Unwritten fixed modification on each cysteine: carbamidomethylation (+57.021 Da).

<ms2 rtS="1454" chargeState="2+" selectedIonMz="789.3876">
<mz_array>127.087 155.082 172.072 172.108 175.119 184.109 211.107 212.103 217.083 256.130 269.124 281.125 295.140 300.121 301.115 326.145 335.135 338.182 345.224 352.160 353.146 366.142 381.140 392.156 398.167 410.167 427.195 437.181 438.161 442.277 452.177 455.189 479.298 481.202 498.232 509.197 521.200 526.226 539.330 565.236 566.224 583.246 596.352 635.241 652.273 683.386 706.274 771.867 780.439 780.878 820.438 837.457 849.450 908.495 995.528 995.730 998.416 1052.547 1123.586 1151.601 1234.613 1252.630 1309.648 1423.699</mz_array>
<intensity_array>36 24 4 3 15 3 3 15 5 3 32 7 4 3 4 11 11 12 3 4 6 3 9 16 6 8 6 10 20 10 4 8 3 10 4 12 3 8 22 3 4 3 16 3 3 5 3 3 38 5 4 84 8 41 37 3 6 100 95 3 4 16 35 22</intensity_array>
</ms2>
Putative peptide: GPNGEAGSAGPSGPPGLR - secure, 99%
Modified residues: none
Molecular formula: C65H104N22O24
Theoretical neutral mass: 1576.7594 Da
Precursor error: +0.8 ppm
Share of listed intensity explained: 84%
Bonds covered: 15 of 17
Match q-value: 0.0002
From protein: Collagen alpha-2(I) chain (COL1A2, O46392)
Neutral mass: 1576.761 Da
Explained peaks: 127.087 -> a2, 155.082 -> b2, 172.072 -> int(NG), 175.119 -> y1, 184.109 -> int(PN-CO), 212.103 -> int(PN), 269.124 -> b3, 301.115 -> int(NGE), 326.145 -> b4, 345.224 -> y3, 398.167 -> int(PNGE), 427.195 -> a5, 437.181 -> b5-H2O, 438.161 -> b5-NH3, 442.277 -> y4, 455.189 -> b5, 498.232 -> a6, 509.197 -> b6-NH3, 526.226 -> b6, 539.330 -> y5, 565.236 -> b7-H2O, 566.224 -> b7-NH3, 583.246 -> b7, 596.352 -> y6, 652.273 -> b8-H2O, 683.386 -> y7, 780.439 -> y8, 780.878 -> prec-NH3 2+, 820.438 -> y9-NH3, 837.457 -> y9, 908.495 -> y10, 995.528 -> y11, 1052.547 -> y12, 1123.586 -> y13, 1234.613 -> y14-H2O, 1252.630 -> y14, 1309.648 -> y15, 1423.699 -> y16

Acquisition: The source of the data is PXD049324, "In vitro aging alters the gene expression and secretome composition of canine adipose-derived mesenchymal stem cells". The biological material was derived from Canis lupus familiaris. Conditions of this sample: strain: adipose-derived mesenchymal stem cells; material: secretome (conditioned culture medium); health: healthy donor; medium: serum-free DMEM low glucose, 48 h; extract: TCA/deoxycholate protein precipitation, trypsin digest. Proteins were cut into peptides with trypsin. The data come from Q Exactive Plus.